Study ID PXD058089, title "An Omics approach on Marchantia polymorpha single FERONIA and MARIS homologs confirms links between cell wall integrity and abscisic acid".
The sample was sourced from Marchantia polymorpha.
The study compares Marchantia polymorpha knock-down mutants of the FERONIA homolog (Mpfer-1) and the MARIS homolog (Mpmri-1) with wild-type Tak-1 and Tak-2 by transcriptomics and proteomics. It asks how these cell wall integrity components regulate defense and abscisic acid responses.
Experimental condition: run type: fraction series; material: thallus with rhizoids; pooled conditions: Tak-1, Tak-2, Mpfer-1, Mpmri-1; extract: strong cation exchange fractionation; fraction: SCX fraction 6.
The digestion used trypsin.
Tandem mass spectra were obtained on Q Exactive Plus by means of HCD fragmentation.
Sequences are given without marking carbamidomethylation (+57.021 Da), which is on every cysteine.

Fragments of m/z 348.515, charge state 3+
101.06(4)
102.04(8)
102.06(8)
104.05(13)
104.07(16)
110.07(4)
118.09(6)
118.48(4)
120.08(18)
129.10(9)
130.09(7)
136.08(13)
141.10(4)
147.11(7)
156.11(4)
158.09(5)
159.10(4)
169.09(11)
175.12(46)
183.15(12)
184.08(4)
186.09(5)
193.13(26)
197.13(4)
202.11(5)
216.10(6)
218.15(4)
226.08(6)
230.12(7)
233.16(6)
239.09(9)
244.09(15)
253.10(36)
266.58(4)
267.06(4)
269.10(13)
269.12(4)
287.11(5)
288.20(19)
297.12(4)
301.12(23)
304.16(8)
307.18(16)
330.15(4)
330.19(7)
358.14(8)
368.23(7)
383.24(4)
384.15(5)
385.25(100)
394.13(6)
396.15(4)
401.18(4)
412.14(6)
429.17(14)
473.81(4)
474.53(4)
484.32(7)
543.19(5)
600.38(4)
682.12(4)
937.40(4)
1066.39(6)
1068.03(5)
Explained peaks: 175.12 y1 | 288.20 y2 | 385.25 y3 | 193.13 y3^2 | 484.32 y4 | 244.09 b2 | 358.14 b4 | 429.17 b5 | 158.09 y1-NH3 | 368.23 y3-NH3 | 226.08 b2-H2O | 412.14 b5-NH3 | 543.19 b6-NH3 | 216.10 a2 | 401.18 a5 | 186.09 int GGA | 197.13 int VP | 102.06 imm. E | 104.05 imm. M
Peptide call: NEGGAMVPIR - 0.99
Molecular formula: C43H74N14O14S | Share of listed intensity explained: 47% | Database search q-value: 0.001 | Protein match: S-adenosylmethionine synthase (AXG93_2167s1240, A0A176W434) | Protein's organism: Marchantia polymorpha